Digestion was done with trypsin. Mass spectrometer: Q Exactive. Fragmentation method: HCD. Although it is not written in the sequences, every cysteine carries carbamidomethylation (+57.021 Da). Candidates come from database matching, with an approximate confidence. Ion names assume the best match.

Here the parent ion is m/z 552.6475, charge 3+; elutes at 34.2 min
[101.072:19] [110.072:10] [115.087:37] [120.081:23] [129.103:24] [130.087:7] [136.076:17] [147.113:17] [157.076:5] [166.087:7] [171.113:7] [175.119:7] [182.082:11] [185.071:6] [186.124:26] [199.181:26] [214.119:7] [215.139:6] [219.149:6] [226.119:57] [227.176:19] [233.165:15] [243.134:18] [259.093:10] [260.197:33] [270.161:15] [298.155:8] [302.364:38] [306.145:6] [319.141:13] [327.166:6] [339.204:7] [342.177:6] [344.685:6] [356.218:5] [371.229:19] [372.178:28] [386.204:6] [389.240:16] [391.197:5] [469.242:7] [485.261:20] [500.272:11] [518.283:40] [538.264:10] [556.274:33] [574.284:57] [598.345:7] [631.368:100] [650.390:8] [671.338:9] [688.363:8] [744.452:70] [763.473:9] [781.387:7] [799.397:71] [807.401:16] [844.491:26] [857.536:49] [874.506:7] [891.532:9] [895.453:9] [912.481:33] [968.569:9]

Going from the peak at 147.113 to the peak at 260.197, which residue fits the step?
gap=113.084; residue=leucine or isoleucine (L/I); residue mass=113.084

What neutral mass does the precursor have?
1654.921 Da, the result of (m/z minus 1.00728) times 3.

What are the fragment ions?
147.113 is y1; 260.197 is y2; 389.240 is y3; 518.283 is y4; 631.368 is y5; 744.452 is y6; 857.536 is y7; 386.204 is b3; 574.284 is b5; 671.338 is b6; 799.397 is b7; 912.481 is b8; 129.103 is y1-H2O; 130.087 is y1-NH3; 371.229 is y3-H2O; 500.272 is y4-H2O; 968.569 is y8-NH3; 469.242 is b4-H2O; 556.274 is b5-H2O; 327.166 is b6-H2O 2+; 781.387 is b7-H2O; 391.197 is b7-H2O 2+; 895.453 is b8-NH3; 199.181 is int. LI-CO; 215.139 is int. IE-CO; 226.119 is int. PQ; 227.176 is int. LI; 243.134 is int. IE; 259.093 is int. EE; 339.204 is int. PQL; 356.218 is int. IIE; 372.178 is int. IEE; 485.261 is int. IIEE; 101.072 is Imm-Q

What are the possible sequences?
#1 KEQTSPQLIIEELK (99%)